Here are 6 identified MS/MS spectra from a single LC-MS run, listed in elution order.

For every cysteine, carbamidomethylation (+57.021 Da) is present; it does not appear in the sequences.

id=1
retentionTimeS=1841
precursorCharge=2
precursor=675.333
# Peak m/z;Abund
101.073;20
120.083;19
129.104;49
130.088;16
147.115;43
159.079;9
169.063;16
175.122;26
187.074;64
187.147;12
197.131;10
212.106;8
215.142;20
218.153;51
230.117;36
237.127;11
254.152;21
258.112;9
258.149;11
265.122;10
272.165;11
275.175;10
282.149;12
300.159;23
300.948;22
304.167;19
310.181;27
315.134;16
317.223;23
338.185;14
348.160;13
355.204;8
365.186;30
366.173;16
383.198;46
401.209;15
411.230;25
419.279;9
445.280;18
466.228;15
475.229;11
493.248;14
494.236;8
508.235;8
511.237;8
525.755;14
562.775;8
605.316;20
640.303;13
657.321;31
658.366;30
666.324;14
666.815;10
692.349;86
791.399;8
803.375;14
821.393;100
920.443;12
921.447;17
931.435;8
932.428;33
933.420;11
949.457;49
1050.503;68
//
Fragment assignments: y1 at 147.115; y2 at 218.153; y3 at 317.223; y5 at 445.280; y6 at 605.316; y7 at 692.349; y8 at 821.393; y9 at 949.457; y9²⁺ at 475.229; y10 at 1050.503; y10²⁺ at 525.755; b2 at 187.074; b3 at 300.159; b4 at 401.209; y1-H2O at 129.104; y1-NH3 at 130.088; y8-H2O at 803.375; y9-H2O at 931.435; y9-NH3 at 932.428; y9-H2O²⁺ at 466.228; b2-H2O at 169.063; b3-H2O at 282.149; b4-H2O at 383.198; b6-H2O at 640.303; a2 at 159.079; a3 at 272.165; p-H2O²⁺ at 666.324; p-NH3²⁺ at 666.815; LT-CO internal at 187.147; LT-H2O internal at 197.131; TQ-H2O internal at 212.106; LT internal at 215.142; TQ internal at 230.117; QE internal at 258.112; immonium Q at 101.073
Ranking:
* EGLTQESCGAVAK (0.99)
Mods: only the fixed ones
Intensity explained: 68%
Backbone bonds with an ion: 10 of 12
Neutral mass: 1348.651 Da
Residues the ladder does not order: E1-G2, G9-A10

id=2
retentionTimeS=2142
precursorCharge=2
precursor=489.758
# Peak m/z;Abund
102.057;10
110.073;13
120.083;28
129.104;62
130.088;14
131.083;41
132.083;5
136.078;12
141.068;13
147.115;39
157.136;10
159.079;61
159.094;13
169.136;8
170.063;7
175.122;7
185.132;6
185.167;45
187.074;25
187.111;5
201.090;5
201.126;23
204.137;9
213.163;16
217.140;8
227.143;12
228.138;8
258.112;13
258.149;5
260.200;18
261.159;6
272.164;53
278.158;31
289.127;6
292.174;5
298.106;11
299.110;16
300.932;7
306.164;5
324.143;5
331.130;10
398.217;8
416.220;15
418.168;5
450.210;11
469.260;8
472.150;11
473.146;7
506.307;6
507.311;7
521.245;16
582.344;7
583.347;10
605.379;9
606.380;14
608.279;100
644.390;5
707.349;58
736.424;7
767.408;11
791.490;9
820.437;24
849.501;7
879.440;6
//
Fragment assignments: y1 at 147.115; y2 at 278.158; y4 at 450.210; y5 at 521.245; y6 at 608.279; y7 at 707.349; y8 at 820.437; b2 at 159.079; b3 at 272.164; y1-H2O at 129.104; y1-NH3 at 130.088; b2-H2O at 141.068; a2 at 131.083; AL-CO internal at 157.136; AL internal at 185.132; LV-CO internal at 185.167; VS internal at 187.111; LV internal at 213.163; VSA internal at 258.149; SAGD internal at 331.130
Ranking:
* SALVSAGDMK (0.99)
Mods: none
Intensity explained: 59%
Backbone bonds with an ion: 7 of 9
Neutral mass: 977.501 Da
Residues the ladder does not order: S1-A2, G7-D8

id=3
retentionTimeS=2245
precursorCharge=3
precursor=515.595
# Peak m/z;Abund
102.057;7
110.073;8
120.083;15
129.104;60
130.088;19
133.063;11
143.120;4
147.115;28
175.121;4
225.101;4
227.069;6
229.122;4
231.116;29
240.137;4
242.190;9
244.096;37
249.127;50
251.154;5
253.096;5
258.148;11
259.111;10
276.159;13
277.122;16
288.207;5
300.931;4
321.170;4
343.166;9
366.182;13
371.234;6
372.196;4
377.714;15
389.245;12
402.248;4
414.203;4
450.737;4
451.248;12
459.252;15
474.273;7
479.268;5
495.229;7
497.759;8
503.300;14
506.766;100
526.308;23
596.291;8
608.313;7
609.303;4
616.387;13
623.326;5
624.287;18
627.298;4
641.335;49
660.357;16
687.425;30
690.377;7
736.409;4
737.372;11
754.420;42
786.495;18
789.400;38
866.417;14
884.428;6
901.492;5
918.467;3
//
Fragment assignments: y1 at 147.115; y2 at 276.159; y6 at 690.377; y8 at 918.467; b3 at 258.148; b6 at 627.298; y1-H2O at 129.104; y1-NH3 at 130.088; y8-H2O²⁺ at 450.737; b3-H2O at 240.137; a2 at 143.120; immonium E at 102.057; immonium H at 110.073
Ranking:
* VASHMTPMTDVVEK (0.90)
Mods: none
Intensity explained: 18%
Backbone bonds with an ion: 5 of 13
Neutral mass: 1543.763 Da
Residues the ladder does not order: V1-S3, H4-T6, P7-M8, T9-V12
Probable co-eluting peptide: DQVAITAGVR, 2+, precursor 515.29. Ions: y1 at 175.121; b2 at 244.096; b3 at 343.166; y4 at 402.248; b4 at 414.203; y5 at 503.300; y6 at 616.387; y7 at 687.425; y8 at 786.495

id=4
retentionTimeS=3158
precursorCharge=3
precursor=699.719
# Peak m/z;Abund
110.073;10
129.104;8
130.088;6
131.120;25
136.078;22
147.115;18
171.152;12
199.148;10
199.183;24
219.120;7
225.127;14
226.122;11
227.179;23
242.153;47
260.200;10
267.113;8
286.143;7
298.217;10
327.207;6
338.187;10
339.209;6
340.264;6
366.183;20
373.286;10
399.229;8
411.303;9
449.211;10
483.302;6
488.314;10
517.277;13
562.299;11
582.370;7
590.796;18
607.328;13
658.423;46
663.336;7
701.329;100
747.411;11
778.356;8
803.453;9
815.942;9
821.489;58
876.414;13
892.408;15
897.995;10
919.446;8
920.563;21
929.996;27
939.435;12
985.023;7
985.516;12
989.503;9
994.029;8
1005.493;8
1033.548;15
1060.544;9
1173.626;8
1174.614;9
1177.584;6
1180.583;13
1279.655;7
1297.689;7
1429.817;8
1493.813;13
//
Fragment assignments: y6 at 663.336; y7 at 778.356; y8 at 892.408; y9 at 1005.493; y11 at 1177.584; b2 at 199.148; b4 at 327.207; b6 at 483.302; b7 at 582.370; b10 at 920.563; a2 at 171.152
Ranking:
* VVAGVGVPQITAINDCASVAR (0.90)
Mods: only the fixed ones
Intensity explained: 12%
Backbone bonds with an ion: 9 of 20
Neutral mass: 2096.135 Da
Residues the ladder does not order: A3-G4, V5-G6, P8-I10, T11-A12, C16-R21
Probable co-eluting peptide: IQVEHPVTEM[+15.9949]VYGIDLIK, 3+, precursor 700.71. Ions: y1 at 147.115; b2 at 242.153; y2 at 260.200; y3 at 373.286; y4 at 488.314; b5 at 607.328; y6 at 658.423; b7 at 803.453; y7 at 821.489; b9 at 1033.548; b10 at 1180.583; b11 at 1279.655; y11 at 1297.689; y13 at 1493.813

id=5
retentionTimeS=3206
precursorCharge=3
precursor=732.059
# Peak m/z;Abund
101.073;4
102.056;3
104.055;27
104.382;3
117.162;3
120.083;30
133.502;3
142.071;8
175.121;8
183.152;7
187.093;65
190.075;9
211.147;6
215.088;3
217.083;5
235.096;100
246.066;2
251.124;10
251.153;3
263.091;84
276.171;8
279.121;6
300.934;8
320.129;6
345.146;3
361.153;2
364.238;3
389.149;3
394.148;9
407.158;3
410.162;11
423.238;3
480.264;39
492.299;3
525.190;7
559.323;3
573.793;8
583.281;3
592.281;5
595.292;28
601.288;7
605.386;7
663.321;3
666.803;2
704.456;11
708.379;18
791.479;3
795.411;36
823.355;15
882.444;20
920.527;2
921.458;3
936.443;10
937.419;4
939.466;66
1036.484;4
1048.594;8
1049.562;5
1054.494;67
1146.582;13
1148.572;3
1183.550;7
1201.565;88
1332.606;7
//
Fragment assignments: y5 at 663.321; y6 at 823.355; y7 at 936.443; y9 at 1146.582; y9²⁺ at 573.793; b2 at 251.153; b3 at 364.238; b4 at 492.299; b5 at 605.386; b6 at 704.456; b8 at 920.527; b9 at 1048.594; immonium Q at 101.073; immonium E at 102.056; immonium M at 104.055
Ranking:
* LHLQLVSEQPLICMQQEK (0.90)
Mods: only the fixed ones
Intensity explained: 13%
Backbone bonds with an ion: 10 of 17
Neutral mass: 2193.155 Da
Residues the ladder does not order: L1-H2, S7-E8, P10-L11, M14-K18
Probable co-eluting peptide: MMFDGSSIDGFTR, 2+, precursor 732.33. Ions: y1 at 175.121; b2 at 263.091; y2 at 276.171; b3 at 410.162; y3 at 423.238; y4 at 480.264; b4 at 525.190; y5 at 595.292; y6 at 708.379; y7 at 795.411; y8 at 882.444; y9 at 939.466; y10 at 1054.494; y11 at 1201.565; y12 at 1332.606

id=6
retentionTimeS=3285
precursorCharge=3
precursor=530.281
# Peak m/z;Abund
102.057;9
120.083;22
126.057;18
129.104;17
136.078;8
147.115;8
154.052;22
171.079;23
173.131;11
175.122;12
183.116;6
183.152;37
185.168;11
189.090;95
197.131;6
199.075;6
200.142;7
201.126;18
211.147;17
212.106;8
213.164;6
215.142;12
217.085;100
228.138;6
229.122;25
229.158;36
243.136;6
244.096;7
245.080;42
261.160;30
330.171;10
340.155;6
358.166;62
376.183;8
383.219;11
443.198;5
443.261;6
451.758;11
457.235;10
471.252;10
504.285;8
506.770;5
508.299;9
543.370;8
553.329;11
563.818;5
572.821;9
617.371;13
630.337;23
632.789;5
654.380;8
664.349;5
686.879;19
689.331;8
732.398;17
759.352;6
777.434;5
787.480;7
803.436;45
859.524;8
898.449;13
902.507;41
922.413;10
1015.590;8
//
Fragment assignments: y1 at 147.115; y2 at 261.160; y4 at 504.285; y5 at 617.371; y6 at 732.398; y7 at 803.436; y8 at 902.507; y8²⁺ at 451.758; y9 at 1015.590; y9²⁺ at 508.299; y10²⁺ at 572.821; y11²⁺ at 630.337; y12²⁺ at 686.879; b2 at 217.085; b3 at 330.171; y1-H2O at 129.104; y10-H2O²⁺ at 563.818; b2-H2O at 199.075; a2 at 189.090; IV-CO internal at 185.168; ID-CO internal at 201.126; IV internal at 213.164; EI-CO internal at 215.142; ID internal at 229.122; EI internal at 243.136; DE internal at 245.080; EID-H2O internal at 340.155; EID internal at 358.166; DEIV internal at 457.235; IDEI internal at 471.252; immonium E at 102.057
Ranking:
* SEIDEIVADLKDNK (0.99)
Mods: none
Intensity explained: 65%
Backbone bonds with an ion: 11 of 13
Neutral mass: 1587.821 Da
Residues the ladder does not order: S1-E2, K11-D12

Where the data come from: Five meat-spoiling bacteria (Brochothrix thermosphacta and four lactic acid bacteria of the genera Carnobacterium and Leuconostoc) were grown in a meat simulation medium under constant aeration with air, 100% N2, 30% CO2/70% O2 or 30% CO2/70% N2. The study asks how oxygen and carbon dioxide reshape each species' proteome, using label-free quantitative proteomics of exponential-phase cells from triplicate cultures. Sample details: material: bacterial cells; medium: meat simulation medium; time: exponential growth phase. The peptides result from digestion with trypsin. Acquisition: HCD on Q Exactive HF-X.